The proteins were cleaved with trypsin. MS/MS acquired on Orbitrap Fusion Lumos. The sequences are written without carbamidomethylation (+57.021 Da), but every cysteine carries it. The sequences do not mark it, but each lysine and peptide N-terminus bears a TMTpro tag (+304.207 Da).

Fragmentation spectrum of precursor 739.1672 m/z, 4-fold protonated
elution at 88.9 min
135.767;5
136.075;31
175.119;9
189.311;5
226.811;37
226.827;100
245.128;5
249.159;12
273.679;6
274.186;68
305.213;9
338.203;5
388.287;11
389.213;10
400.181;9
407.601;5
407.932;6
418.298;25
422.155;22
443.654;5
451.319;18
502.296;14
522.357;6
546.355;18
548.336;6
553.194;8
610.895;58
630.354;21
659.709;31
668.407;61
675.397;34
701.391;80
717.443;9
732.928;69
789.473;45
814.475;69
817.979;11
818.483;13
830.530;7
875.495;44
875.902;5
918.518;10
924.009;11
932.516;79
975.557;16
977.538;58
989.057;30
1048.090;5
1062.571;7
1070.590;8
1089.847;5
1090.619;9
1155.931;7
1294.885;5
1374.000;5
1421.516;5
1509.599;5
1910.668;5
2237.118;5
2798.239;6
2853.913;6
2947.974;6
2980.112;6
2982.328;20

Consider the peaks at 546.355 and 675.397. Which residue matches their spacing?
The distance between the peaks is 129.042, which fits the residue mass of glutamate (E), 129.043.

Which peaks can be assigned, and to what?
- Y immonium, 136.075
- y_1, 175.119
- y_2, 274.186
- tag ion, 305.213
- y_3, 389.213
- int(LGDN), 400.181
- b_1, 418.298
- y_4, 502.296
- b_2, 546.355
- int(KD), 548.336
- b_5(2+), 610.895
- y_5, 630.354
- b_6(2+), 668.407
- b_3, 675.397
- y_6, 701.391
- b_7(2+), 732.928
- b_8(2+), 789.473
- y_7, 814.475
- b_9(2+), 817.979
- b_9(2+) iso1, 818.483
- b_10(2+), 875.495
- b_11-NH3(2+), 924.009
- b_11(2+), 932.516
- y_8, 977.538
- b_12(2+), 989.057
- b_13(2+), 1070.590
- y_9, 1090.619

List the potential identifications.
LQELKDELGDNLYIAQLDVR [confident, 99%]

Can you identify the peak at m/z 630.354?
The identity of the m/z 630.354 peak is y_5: the last 5 residues (QLDVR), charge 1+.

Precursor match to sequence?
The calculated m/z is 739.1677, so the error is -0.7 ppm.

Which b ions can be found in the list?
b1, b2, b3, b5, b6, b7, b8, b9, b10, b11, b12 and b13.